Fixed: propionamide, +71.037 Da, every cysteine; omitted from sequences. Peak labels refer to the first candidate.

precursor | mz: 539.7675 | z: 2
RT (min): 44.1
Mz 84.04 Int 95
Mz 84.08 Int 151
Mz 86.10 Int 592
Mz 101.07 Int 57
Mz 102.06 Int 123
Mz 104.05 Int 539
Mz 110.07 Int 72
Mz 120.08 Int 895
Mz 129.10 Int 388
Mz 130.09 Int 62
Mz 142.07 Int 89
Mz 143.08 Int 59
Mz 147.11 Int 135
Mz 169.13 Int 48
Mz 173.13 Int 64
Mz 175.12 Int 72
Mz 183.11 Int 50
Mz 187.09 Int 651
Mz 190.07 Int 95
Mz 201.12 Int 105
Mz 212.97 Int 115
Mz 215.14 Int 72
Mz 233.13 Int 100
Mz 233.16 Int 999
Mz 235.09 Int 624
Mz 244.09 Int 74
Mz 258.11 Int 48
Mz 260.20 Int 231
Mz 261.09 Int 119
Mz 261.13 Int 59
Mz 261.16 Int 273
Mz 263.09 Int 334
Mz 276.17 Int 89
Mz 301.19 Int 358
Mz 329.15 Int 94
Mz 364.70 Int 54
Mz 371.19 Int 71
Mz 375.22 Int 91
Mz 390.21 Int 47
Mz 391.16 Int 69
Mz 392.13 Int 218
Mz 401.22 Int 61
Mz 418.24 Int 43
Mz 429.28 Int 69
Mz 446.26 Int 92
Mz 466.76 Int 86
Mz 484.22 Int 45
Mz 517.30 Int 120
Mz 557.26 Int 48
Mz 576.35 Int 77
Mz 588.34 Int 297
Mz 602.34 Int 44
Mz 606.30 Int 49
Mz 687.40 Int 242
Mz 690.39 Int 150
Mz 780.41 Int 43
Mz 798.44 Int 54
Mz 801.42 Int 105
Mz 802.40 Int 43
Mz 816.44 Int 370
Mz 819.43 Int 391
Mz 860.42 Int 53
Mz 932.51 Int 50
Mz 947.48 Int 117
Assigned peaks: y1 +K at 147.11 | y2 +I at 260.20 | y3 +D at 375.22 | y4 +A at 446.26 | y5 +A at 517.30 | y6 +A at 588.34 | y7 +V at 687.40 | y8 +E at 816.44 | y9 +M at 947.48 | b2 +MM at 263.09 | b3 +E at 392.13 | y1-H2O at 129.10 | y1-NH3 at 130.09 | y8-H2O at 798.44 | a2 at 235.09 | internal AAD at 258.11 | internal AAAD at 329.15 | internal EVAA at 371.19 | Imm-E-H2O at 84.04 | Imm-K-NH3 at 84.08 | Imm-L/I at 86.10 | Imm-E at 102.06 | Imm-M at 104.05
Sequences that fit:
1. MMEVAAADIK (prob. 0.99)
Molecular formula: C45H79N11O15S2
Intensity explained: 46%
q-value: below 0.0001
Measured neutral mass: 1077.520 Da
Order not fixed by the main ion series: none

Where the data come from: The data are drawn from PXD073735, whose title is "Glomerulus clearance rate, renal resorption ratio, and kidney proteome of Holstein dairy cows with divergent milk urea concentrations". The sample material stems from Bos taurus. Experimental condition: strain: German Holstein; material: kidney cortex and medulla; medium: total mixed ration, 15% crude protein. Protease used: trypsin. The measurements were made on Q Exactive HF.